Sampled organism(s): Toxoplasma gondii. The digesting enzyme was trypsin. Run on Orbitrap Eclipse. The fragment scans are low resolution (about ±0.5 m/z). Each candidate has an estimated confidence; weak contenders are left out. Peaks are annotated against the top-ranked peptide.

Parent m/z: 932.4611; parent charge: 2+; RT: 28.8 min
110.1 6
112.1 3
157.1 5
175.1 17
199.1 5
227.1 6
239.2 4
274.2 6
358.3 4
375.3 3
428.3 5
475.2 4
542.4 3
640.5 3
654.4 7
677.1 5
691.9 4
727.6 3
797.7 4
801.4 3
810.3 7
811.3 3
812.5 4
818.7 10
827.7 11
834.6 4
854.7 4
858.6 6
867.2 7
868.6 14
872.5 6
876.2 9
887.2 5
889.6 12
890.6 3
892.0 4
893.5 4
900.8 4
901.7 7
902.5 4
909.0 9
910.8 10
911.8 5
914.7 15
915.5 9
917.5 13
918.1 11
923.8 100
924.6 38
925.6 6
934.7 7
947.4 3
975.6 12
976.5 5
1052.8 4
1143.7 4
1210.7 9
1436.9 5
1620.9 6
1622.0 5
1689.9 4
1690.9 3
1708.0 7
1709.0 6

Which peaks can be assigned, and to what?
* 175.1 = y1
* 375.3 = y3
* 889.6 = y9
* 1052.8 = y10
* 1210.7 = y12
* 1436.9 = y14
* 1620.9 = y16
* 1708.0 = y17
* 854.7 = y17++
* 428.3 = b4
* 654.4 = b6
* 812.5 = b8
* 975.6 = b9
* 1143.7 = b11
* 157.1 = y1-H2O
* 358.3 = y3-NH3
* 872.5 = y9-NH3
* 227.1 = b2-NH3
* 923.8 = prec-H2O++
* 890.6 = y9 13C
* 976.5 = b9 13C
* 1622.0 = y16 13C
* 1709.0 = y17 13C

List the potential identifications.
#1 RSPSPESAYPATSSASLR (near certain)

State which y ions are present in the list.
y1, y3, y9, y10, y12, y14, y16 and y17.